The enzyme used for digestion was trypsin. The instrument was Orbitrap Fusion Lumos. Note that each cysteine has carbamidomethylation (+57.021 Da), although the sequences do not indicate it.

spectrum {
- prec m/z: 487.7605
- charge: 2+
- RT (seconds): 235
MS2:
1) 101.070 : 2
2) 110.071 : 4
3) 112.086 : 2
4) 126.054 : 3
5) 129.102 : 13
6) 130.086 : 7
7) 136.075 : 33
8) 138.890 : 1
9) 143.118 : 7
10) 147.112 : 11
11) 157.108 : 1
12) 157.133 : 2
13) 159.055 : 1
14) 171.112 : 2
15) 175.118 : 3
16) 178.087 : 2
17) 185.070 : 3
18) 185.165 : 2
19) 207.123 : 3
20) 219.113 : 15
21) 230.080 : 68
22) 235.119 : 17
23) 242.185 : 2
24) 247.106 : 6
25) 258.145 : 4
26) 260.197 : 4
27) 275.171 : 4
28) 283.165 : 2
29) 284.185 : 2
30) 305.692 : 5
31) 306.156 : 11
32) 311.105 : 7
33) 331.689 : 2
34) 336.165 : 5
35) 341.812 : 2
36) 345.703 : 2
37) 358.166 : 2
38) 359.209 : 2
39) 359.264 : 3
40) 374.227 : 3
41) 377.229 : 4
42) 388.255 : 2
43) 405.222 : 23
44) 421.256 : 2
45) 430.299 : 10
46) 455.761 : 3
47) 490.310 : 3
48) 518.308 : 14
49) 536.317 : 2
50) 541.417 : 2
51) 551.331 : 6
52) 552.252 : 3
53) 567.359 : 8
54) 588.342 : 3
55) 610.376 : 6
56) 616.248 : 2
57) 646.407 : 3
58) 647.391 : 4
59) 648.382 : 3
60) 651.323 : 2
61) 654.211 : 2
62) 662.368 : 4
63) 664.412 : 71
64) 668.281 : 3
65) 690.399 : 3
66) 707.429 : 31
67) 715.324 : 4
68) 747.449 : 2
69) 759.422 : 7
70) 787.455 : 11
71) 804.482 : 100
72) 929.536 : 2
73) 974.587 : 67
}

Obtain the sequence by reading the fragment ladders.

The 2+ precursor ion, m/z 487.7605, has neutral mass 973.506 Da.

y series, reading in from the C-terminus, initial value water plus a proton (19.018):
y1 147.112: +128.094 = K
y2 260.197: +113.085 = L/I
y3 359.264: +99.067 = V
y4 430.299: +71.035 = A
y5 567.359: +137.060 = H
y6 664.412: +97.053 = P
Going from the last y ion to the whole peptide (MH+): 310.10 = a gap consistent with M(+15.99) + Y

With a proton (1.007) as the starting point, the b ladder from the N-terminus reads:
b2 311.105: +310.098 = a gap consistent with M(+15.99) + Y
b ion 616.248: +305.143 = a stretch that the mass alone does not identify
b ion 715.324: +99.076 = V
Last b ion to whole peptide (MH+, less water): 241.18 = a gap consistent with K + L/I

These steps get as far as (310.098 Da)PHAVLK, leaving the gaps open. I and L are not distinguished.

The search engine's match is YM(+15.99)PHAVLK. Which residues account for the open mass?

- YM(+15.99): calculated 310.099, observed 310.098
Whole peptide: calculated 973.506 Da, measured 973.506.

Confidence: 99%
Interpreted peaks: 664.412 -> y_6, 136.075 -> Imm-Y, 405.222 -> PHAV internal, 518.308 -> PHAVL internal, 129.102 -> y_1-H2O, 147.112 -> y_1, 306.156 -> PHA internal, 430.299 -> y_4, 567.359 -> y_5, 130.086 -> y_1-NH3, 311.105 -> b_2, 247.106 -> b_2-CH4SO, 260.197 -> y_2, 110.071 -> Imm-H, 715.324 -> b_6, 647.391 -> y_6-NH3, 455.761 -> precursor-CH4SO++, 359.264 -> y_3, 552.252 -> b_5-CH4SO, 284.185 -> y_5++, 421.256 -> HAVL internal, 616.248 -> b_5, 242.185 -> y_2-H2O, 358.166 -> b_6++, 651.323 -> b_6-CH4SO, 747.449 -> y_7-CH4SO